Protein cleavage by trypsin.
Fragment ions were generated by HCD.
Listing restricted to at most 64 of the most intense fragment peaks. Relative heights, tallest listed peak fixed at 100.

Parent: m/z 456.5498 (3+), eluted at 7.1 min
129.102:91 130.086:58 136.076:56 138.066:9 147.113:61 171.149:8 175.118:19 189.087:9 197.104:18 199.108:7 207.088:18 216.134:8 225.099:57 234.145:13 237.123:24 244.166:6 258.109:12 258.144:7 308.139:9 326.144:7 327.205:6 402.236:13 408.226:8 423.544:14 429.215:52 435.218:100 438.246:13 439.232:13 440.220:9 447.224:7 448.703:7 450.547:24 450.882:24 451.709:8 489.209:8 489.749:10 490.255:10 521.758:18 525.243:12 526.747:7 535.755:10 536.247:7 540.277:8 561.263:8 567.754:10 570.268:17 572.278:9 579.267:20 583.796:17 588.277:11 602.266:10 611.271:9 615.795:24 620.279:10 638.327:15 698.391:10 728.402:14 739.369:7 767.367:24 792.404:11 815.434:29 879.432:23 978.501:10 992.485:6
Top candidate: HSTYSSM(ox)RPASK
Confidence: almost certain
Mods: oxidation on M7; Chemical formula: C56H90N18O20S; Explained intensity: 66%; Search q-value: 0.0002; Stretches of unproven order: S6-R8, P9-A10
Peaks accounted for:
y1-H2O+: 129.102
y1-NH3+: 130.086
imm. Y: 136.076
y1+: 147.113
internal ST: 189.087
a2+: 197.104
b2-H2O+: 207.088
y2-H2O+: 216.134
b2+: 225.099
y2+: 234.145
b3-H2O+: 308.139
b3+: 326.144
y4+: 402.236
prec-CH4SO+++: 435.218
y8++: 440.220
prec-H2O+++: 450.547
prec-H2O+++ M+1: 450.882
b4+: 489.209
y9++: 521.758
y10-CH4SO++: 540.277
b10++: 567.754
y10++: 572.278
y11-CH4SO++: 583.796
b11-H2O++: 602.266
b11++: 611.271
y11++: 615.795
y7-CH4SO+: 728.402
y7+: 792.404
y8-CH4SO+: 815.434
y8+: 879.432
y9-CH4SO+: 978.501